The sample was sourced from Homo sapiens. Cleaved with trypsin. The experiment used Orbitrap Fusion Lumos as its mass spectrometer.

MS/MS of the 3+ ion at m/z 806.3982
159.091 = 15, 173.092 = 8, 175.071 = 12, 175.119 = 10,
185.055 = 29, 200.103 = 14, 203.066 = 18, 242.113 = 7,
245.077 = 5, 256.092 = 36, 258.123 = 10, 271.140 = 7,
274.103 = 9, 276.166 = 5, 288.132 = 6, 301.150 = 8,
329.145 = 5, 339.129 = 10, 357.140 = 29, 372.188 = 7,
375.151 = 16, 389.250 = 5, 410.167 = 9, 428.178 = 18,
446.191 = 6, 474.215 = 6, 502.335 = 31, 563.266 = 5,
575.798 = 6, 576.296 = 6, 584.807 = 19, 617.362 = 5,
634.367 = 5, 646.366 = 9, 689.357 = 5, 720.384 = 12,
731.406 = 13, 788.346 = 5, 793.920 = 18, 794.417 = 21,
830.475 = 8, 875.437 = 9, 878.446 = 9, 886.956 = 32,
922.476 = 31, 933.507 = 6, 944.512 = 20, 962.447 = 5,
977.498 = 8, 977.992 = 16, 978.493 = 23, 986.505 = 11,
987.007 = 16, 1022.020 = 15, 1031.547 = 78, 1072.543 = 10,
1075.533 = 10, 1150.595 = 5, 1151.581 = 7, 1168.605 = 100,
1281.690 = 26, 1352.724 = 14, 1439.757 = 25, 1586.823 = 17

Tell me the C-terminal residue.
Arginine [R].

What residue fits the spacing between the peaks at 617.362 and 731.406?
Observed difference: 114.044. Matching residue: asparagine (N). Residue mass: 114.043.

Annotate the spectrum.
y1 +R 175.119
y2 +T 276.166
y3 +L 389.250
y4 +L 502.335
y5 +D 617.362
y6 +N 731.406
y7 +V 830.475
y8 +N 944.512
y9 +S 1031.547
y10 +H 1168.605
y10²⁺ 584.807
y11 +I 1281.690
y12 +A 1352.724
y13 +S 1439.757
y13²⁺ 720.384
y14 +F 1586.823
y14²⁺ 793.920
y15²⁺ +W 886.956
y16²⁺ +A 922.476
y17²⁺ +Q 986.505
y18²⁺ +A 1022.020
y19²⁺ +T 1072.543
y21²⁺ +SA 1151.581
b2 +DS 203.066
b3 +A 274.103
b4 +T 375.151
b5 +A 446.191
y10-H2O 1150.595
y10-H2O²⁺ 575.798
y10-NH3²⁺ 576.296
y15-NH3²⁺ 878.446
y17-H2O²⁺ 977.498
y17-NH3²⁺ 977.992
b2-H2O 185.055
b3-H2O 256.092
b4-H2O 357.140
b5-H2O 428.178
a2 175.071
int. AT 173.092
int. AQ 200.103
int. AW 258.123
int. AQA 271.140
int. TAQ 301.150
int. VND 329.145
int. ATAQ 372.188
Imm-W 159.091
y14²⁺ 13C 794.417
y17-NH3²⁺ 13C 978.493
y17²⁺ 13C 987.007

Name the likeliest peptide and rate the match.
1) DSATAQAWFSAIHSNVNDLLTR: confident

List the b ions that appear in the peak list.
b2, b3, b4 and b5.

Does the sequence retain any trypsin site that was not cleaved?
No missed sites.

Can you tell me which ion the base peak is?
The ion observed at m/z 1168.605 is y10. It represents the last 10 residues (HSNVNDLLTR), charge 1+.

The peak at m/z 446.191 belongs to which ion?
It is b5 at m/z 446.191: the first 5 residues (DSATA), charge 1+.